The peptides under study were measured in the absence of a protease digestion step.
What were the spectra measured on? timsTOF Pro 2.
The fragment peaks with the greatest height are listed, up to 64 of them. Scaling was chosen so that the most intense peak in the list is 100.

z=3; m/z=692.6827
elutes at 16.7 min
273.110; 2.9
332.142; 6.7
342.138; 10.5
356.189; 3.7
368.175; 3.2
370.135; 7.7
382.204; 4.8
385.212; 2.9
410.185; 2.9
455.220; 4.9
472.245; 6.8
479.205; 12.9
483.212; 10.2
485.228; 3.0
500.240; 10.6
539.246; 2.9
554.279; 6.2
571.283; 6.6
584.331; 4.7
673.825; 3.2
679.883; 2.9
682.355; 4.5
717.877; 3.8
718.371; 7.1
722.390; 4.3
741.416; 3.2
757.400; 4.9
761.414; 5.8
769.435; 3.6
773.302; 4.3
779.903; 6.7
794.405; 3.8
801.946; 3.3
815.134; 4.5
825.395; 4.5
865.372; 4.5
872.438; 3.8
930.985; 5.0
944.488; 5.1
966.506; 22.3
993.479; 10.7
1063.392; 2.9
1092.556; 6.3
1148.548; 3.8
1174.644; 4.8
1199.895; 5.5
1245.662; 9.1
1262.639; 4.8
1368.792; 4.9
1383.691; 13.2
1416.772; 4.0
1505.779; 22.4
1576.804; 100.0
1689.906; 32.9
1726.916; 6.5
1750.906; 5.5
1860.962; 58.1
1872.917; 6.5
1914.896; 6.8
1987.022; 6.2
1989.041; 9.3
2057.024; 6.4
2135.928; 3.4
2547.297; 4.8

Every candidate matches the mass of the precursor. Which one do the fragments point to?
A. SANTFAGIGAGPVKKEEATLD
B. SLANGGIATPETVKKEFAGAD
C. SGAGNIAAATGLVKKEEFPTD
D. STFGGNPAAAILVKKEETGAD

C, namely SGAGNIAAATGLVKKEEFPTD. Totals of matched b and y ions: 2 for A, 4 for B, 18 for C and 2 for D.

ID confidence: 0.99
Fragment annotation:
y3+ 332.14
y4+ 479.21
y7+ 865.37
y8+ 993.48
y9+ 1092.56
y11+ 1262.64
y12++ 682.36
y13++ 717.88
y14+ 1505.78
y15+ 1576.80
y16+ 1689.91
y18+ 1860.96
y18++ 930.99
y19++ 966.51
y20+ 1989.04
b4+ 273.11
b6+ 500.24
b7+ 571.28
y11-NH3+ 1245.66
y12-NH3++ 673.83
y15-H2O++ 779.90
b5-NH3+ 370.14
b6-NH3+ 483.21
b18-H2O+ 1726.92
a6+ 472.25
int AGNI 356.19